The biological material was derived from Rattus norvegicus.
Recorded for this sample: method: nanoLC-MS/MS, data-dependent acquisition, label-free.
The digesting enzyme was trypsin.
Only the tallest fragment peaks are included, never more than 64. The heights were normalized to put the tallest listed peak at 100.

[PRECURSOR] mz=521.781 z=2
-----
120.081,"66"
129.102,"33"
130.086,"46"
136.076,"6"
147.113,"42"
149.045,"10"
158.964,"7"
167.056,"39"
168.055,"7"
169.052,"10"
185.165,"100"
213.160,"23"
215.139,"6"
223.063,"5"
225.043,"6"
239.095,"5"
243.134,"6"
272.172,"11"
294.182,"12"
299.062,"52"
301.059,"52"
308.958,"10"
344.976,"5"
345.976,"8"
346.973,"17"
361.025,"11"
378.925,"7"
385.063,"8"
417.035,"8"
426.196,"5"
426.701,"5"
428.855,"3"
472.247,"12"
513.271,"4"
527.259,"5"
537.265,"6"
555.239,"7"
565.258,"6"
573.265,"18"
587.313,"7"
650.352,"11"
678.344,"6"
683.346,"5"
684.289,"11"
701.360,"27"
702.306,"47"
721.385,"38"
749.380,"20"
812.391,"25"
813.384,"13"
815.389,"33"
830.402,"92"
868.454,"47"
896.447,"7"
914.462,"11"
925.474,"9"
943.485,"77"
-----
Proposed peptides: no peptide assigned